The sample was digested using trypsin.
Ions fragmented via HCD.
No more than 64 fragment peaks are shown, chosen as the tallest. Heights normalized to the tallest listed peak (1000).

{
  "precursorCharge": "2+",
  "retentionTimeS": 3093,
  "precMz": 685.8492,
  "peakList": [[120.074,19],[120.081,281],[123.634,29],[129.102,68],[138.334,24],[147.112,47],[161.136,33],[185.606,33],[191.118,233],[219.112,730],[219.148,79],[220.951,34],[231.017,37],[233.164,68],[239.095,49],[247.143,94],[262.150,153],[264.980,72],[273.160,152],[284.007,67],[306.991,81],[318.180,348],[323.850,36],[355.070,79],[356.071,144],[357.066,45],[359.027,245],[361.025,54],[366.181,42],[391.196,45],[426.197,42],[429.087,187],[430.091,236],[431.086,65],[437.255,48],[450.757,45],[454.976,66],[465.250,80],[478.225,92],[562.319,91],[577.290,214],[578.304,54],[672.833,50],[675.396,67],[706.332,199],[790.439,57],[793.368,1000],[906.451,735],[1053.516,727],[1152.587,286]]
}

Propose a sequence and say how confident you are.
FAVFLSEVSESR (probable, 90%)

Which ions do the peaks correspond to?
ion	m/z
y2	262.150
y3	391.196
y4	478.225
y5	577.290
y6	706.332
y7	793.368
y8	906.451
y9	1053.516
y10	1152.587
b2	219.112
b3	318.180
b4	465.250
a2	191.118
a4	437.255
internal VF-CO	219.148
internal VF	247.143
immonium F	120.081

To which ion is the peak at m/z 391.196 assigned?
m/z 391.196 is labelled y3, which refers to the last 3 residues (ESR), charge 1+.

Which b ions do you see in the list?
b2, b3 and b4.

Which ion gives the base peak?
mz=793.368; ion=y7; description=the last 7 residues (SEVSESR), charge 1+

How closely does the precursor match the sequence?
Error in ppm: -2.9 (calculated m/z 685.8512).